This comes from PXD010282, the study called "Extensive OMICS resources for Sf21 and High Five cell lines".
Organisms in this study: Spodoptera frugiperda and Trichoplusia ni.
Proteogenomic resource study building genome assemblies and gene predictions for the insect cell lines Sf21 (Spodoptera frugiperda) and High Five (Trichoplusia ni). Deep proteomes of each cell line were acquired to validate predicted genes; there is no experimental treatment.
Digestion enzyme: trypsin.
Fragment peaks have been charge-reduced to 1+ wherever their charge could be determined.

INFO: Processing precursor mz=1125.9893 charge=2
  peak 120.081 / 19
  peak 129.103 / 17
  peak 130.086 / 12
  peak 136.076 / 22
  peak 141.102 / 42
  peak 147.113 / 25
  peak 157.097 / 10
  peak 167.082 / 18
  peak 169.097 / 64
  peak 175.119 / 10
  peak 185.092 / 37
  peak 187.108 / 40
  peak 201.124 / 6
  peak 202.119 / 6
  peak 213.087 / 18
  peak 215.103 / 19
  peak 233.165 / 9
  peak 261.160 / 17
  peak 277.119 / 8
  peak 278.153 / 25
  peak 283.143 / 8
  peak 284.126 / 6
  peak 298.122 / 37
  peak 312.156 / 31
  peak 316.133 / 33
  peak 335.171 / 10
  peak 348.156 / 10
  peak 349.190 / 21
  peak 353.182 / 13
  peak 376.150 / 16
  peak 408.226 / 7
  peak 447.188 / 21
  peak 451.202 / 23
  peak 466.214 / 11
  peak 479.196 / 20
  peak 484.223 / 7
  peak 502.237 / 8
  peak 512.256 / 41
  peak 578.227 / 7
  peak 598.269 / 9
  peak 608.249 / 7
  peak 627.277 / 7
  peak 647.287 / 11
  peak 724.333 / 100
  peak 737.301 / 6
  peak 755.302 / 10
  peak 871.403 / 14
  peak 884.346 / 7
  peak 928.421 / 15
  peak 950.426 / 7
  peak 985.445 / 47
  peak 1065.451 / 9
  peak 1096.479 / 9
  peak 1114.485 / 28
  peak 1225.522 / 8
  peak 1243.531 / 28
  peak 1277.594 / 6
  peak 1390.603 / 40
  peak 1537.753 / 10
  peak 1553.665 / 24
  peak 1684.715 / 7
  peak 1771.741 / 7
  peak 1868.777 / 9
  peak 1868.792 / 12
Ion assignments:
mz,ion
147.113,y1
278.153,y2
349.190,y3
512.256,y4
627.277,y5
724.333,y6
871.403,y7
928.421,y8
985.445,y9
1114.485,y10
1243.531,y11
1390.603,y12
1553.665,y13
1684.715,y14
1771.741,y15
1868.792,y16
215.103,b2
312.156,b3
129.103,y1-H2O
130.086,y1-NH3
1096.479,y10-H2O
1225.522,y11-H2O
187.108,a2
141.102,internal PA-CO
157.097,internal PS-CO
167.082,internal PS-H2O
169.097,internal PA
185.092,internal PS
213.087,internal PD
277.119,internal FE
298.122,internal PSM-H2O
316.133,internal PSM
353.182,internal PAPS
376.150,internal PDY
447.188,internal PDYA
479.196,internal PSMY
484.223,internal PAPSM
578.227,internal PDYAM
647.287,internal PAPSMY
120.081,imm F
136.076,imm Y
First choice: DVPAPSMYFEEGGFPDYAMK (confidence 99%)
Modified residues: none | Chemical formula: C103H143N21O32S2 | Theoretical neutral mass: 2249.9649 Da | Share of listed intensity explained: 82% | Bonds covered: 18 of 19 | Neutral mass: 2249.964 Da